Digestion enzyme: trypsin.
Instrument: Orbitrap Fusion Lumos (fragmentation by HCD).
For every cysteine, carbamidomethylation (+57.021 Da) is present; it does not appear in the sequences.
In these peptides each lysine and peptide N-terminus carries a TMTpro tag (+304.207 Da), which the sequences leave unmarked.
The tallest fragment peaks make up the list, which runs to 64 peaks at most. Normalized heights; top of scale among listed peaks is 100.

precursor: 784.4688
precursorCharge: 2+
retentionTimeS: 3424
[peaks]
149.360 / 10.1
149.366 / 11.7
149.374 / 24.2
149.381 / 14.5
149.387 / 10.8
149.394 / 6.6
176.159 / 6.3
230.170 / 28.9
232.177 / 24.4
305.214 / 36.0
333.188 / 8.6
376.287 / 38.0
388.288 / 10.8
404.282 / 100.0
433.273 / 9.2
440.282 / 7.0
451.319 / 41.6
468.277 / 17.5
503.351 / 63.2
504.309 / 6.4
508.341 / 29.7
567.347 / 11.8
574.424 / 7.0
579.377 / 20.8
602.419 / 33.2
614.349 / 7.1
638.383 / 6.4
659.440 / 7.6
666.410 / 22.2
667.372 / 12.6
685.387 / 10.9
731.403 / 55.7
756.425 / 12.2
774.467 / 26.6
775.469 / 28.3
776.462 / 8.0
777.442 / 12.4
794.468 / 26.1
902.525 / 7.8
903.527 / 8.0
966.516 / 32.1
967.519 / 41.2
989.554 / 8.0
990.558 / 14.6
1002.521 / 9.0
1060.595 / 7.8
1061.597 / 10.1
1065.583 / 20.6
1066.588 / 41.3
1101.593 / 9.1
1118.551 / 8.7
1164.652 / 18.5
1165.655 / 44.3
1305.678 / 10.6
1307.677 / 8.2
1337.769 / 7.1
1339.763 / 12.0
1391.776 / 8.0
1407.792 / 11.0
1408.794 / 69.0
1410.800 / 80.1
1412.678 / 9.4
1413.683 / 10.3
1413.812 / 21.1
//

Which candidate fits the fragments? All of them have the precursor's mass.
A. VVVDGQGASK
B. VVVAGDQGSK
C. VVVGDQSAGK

C. Matched b and y ions per candidate: 11 for A, 7 for B and 16 for C.

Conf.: confident, 99%
Assigned peaks:
ion	m/z
y1 +K	451.319
y2 +G	508.341
y3 +A	579.377
y4 +S	666.410
y5 +Q	794.468
y7 +GD	966.516
y8 +V	1065.583
y9 +V	1164.652
b1 +V	404.282
b2 +V	503.351
b3 +V	602.419
b4 +G	659.440
b5 +D	774.467
b6 +Q	902.525
b7 +S	989.554
b8 +A	1060.595
y5-H2O	776.462
y5-NH3	777.442
a1	376.287
a3	574.424
precursor-H2O^2	775.469
tag ion	305.214
b6 isotope	903.527
b8 isotope	1061.597